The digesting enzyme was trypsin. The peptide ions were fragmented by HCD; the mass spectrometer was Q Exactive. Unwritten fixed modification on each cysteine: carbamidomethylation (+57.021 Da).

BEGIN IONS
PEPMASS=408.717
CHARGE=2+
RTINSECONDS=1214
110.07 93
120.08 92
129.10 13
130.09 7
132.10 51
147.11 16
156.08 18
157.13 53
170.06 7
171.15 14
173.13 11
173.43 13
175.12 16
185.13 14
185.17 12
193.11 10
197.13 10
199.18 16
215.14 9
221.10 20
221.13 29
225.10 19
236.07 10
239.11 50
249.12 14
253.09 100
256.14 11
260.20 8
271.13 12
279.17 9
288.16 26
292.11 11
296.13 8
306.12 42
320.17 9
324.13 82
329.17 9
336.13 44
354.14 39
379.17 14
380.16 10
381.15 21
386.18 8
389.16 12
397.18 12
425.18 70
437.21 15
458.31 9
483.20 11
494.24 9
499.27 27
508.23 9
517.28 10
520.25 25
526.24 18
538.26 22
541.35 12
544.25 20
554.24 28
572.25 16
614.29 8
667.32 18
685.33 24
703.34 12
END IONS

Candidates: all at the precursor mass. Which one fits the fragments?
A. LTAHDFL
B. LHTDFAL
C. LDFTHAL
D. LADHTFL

D fits best. Count the b and y ions that match: 6 for A, 4 for B, 5 for C and 8 for D.

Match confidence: 0.99
Marked peaks:
mz,ion
110.07,H immonium
120.08,F immonium
132.10,y1+
157.13,a2+
185.13,b2+
279.17,y2+
324.13,int(ADH)
336.13,int(DHT-H2O)
354.14,int(DHT)
386.18,int(HTF)
425.18,int(ADHT)
437.21,b4+
499.27,y4-H2O+
517.28,y4+
520.25,b5-H2O+
538.26,b5+
614.29,y5-H2O+
667.32,b6-H2O+
685.33,b6+
703.34,y6+